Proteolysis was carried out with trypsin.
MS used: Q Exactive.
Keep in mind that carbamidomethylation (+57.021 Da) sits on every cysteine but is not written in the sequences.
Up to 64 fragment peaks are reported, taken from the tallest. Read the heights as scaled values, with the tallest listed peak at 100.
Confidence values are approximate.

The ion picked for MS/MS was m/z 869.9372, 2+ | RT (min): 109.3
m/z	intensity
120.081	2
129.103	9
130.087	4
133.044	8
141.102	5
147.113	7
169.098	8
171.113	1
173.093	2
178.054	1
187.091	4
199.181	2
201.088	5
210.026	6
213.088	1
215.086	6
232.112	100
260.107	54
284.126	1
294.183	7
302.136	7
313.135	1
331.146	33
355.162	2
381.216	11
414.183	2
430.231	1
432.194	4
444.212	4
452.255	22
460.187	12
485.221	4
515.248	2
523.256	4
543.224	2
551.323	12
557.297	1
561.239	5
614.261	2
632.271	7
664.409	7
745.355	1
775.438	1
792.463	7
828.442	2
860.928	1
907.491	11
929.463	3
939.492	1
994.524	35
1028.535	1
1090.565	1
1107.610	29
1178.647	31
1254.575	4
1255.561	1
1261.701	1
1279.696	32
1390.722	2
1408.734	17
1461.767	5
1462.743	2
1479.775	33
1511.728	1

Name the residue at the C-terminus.
Lysine, written K.

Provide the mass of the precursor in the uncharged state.
1737.860 Da, found by subtracting 1.00728 from the m/z and multiplying the difference by 2.

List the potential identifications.
CVAETALSDQLVASFK
ID confidence: high, 99%
Competing matches: n/a

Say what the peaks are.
{"232.112": "a2", "260.107": "b2", "994.524": "y9", "1479.775": "y14", "331.146": "b3", "1279.696": "y12", "1178.647": "y11", "1107.610": "y10", "452.255": "y4", "1408.734": "y13", "551.323": "y5", "460.187": "b4", "907.491": "y8", "381.216": "y3", "129.103": "y1-18", "133.044": "a1", "792.463": "y7", "147.113": "y1", "302.136": "internal AET", "294.183": "y2", "632.271": "b6", "664.409": "y6", "1461.767": "y14-18", "561.239": "b5", "201.088": "internal AE", "432.194": "a4", "444.212": "internal LSDQ", "130.087": "y1-17", "1390.722": "y13-18", "614.261": "b6-18", "543.224": "b5-18", "1462.743": "y14-17", "173.093": "internal TA", "120.081": "imm F", "284.126": "internal AET-18", "745.355": "b7", "860.928": "p-18(2+)", "775.438": "y7-17", "313.135": "b3-18", "171.113": "internal VA"}

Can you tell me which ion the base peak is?
m/z 232.112 represents a2, namely the first 2 residues (CV), charge 1+, minus CO.

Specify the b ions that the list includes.
b2, b3, b4, b5, b6 and b7.